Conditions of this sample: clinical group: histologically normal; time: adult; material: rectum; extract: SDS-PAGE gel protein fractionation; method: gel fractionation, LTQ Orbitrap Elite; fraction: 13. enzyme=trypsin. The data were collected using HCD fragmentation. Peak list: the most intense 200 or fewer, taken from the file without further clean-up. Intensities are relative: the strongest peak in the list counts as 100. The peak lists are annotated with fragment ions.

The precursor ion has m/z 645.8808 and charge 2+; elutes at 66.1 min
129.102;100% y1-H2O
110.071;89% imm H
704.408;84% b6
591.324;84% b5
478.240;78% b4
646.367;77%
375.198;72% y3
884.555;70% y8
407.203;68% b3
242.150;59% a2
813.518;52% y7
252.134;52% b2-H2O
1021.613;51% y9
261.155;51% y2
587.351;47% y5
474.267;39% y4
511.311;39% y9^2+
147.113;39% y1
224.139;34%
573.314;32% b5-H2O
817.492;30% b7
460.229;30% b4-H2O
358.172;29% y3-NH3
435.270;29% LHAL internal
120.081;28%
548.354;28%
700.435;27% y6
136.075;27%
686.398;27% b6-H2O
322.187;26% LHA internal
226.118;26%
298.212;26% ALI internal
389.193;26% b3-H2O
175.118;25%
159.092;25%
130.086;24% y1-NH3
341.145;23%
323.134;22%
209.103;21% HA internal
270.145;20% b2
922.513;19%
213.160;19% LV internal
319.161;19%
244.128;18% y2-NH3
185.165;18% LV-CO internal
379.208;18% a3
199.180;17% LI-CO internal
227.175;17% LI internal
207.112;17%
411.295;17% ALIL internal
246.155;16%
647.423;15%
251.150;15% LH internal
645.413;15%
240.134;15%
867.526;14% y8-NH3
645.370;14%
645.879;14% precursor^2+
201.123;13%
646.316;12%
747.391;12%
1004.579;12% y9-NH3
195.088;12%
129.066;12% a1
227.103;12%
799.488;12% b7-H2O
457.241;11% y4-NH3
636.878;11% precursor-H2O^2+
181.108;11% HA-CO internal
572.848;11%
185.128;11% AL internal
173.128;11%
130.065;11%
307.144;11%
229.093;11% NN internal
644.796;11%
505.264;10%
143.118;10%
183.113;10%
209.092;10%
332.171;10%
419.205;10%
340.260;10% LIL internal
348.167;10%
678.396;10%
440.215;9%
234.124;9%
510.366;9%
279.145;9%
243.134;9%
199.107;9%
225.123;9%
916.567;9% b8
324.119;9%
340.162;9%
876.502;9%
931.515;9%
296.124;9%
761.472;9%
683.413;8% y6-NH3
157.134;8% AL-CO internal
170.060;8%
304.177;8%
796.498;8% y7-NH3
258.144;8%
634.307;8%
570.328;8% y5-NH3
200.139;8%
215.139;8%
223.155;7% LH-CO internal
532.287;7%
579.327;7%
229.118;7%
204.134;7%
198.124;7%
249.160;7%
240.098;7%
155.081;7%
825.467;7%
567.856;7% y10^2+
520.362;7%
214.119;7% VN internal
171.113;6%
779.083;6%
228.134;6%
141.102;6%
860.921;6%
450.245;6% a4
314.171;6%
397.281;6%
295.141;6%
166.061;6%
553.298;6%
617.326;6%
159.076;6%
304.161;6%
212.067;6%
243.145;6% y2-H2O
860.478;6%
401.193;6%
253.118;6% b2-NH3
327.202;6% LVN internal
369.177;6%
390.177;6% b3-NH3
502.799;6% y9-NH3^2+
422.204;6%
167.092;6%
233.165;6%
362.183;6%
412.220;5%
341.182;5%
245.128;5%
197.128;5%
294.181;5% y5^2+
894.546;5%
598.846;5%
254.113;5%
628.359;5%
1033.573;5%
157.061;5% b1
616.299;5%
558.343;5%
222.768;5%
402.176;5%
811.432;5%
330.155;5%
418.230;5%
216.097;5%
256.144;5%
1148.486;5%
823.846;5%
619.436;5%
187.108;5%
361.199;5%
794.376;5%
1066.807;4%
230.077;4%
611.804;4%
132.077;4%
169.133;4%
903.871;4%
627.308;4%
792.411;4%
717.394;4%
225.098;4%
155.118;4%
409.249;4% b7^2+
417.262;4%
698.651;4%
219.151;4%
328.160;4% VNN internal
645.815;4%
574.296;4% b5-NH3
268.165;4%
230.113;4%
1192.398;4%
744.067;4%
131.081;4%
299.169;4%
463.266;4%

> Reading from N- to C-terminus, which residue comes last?
Lysine, i.e. K.

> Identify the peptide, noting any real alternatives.
(+42.01)-NLHALILVNNK (confidence 0.99)